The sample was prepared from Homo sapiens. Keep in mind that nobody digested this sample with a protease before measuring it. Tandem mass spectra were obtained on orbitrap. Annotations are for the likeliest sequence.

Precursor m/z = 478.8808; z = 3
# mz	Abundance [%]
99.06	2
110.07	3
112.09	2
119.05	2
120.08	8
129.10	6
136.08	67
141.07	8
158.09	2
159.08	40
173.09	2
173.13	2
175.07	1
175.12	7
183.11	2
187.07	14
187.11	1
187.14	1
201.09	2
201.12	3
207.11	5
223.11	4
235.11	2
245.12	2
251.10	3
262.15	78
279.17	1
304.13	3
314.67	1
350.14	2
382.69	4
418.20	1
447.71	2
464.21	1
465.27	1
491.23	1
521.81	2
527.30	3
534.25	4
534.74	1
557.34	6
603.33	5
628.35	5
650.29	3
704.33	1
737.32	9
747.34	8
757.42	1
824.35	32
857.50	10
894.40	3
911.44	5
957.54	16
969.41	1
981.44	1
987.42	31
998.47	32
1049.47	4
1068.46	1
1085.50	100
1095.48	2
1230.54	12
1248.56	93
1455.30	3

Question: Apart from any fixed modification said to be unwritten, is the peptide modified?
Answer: Negative.

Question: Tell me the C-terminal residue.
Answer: Arginine, R.

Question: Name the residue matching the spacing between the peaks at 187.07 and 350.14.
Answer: A gap of 163.07 fits tyrosine (Y), residue mass 163.06.

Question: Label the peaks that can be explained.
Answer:
175.12,y1 +R
262.15,y2 +S
464.21,y4 +SD
382.69,y7^2 +GSR
911.44,y8 +F
998.47,y9 +S
1085.50,y10 +S
1248.56,y11 +Y
187.07,b2 +DA
350.14,b3 +Y
158.09,y1-17
245.12,y2-17
747.34,y7-17
447.71,y8-17^2
981.44,y9-17
1068.46,y10-17
534.25,y10-18^2
534.74,y10-17^2
1230.54,y11-18
159.08,a2
175.07,internal SS
207.11,internal AY-28
223.11,internal YS-28
235.11,internal AY
251.10,internal YS
112.09,imm R-17
120.08,imm F
136.08,imm Y

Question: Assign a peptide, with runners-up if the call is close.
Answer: DAYSSFGSRSDSR
Reliability: almost certain, 99%

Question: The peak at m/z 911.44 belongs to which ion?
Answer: m/z 911.44, ion y8, the last 8 residues (FGSRSDSR), charge 1+.